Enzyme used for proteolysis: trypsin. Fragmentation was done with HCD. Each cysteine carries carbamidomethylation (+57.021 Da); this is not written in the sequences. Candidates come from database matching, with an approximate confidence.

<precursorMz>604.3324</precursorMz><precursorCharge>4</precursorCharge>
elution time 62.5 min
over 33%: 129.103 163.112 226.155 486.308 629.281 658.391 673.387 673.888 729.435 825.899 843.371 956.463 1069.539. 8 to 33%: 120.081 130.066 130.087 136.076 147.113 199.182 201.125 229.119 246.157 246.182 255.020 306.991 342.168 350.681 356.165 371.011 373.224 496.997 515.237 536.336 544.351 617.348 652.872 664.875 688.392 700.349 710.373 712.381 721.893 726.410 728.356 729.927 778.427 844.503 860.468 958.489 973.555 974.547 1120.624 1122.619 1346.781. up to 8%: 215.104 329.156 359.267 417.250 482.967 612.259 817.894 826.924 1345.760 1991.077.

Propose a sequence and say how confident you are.
GRDWNVDLIPKFLMANGQLVK [0.99]

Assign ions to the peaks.
629.281 -> b5, 673.888 -> y12^2 13C, 673.387 -> y12^2, 843.371 -> b7, 956.463 -> b8, 729.435 -> y7, 129.103 -> y1-H2O, 658.391 -> y6, 1069.539 -> b9, 226.155 -> internal PK, 486.308 -> internal IPKF, 1120.624 -> y10, 860.468 -> y8, 229.119 -> internal DL, 147.113 -> y1, 544.351 -> y5, 373.224 -> internal PKF, 120.081 -> immonium F, 973.555 -> y9, 246.182 -> y2, 130.087 -> y1-NH3, 201.125 -> internal DL-CO, 356.165 -> b6-NH3^2, 617.348 -> internal PKFLM, 728.356 -> b6, 664.875 -> y12-NH3^2, 688.392 -> internal PKFLMA, 515.237 -> b4, 729.927 -> y13^2, 712.381 -> b12-H2O^2, 215.104 -> internal VD, 1345.760 -> y12, 612.259 -> b5-NH3, 329.156 -> b3, 359.267 -> y3

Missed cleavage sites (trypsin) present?
2 left uncut: after R2 and K11.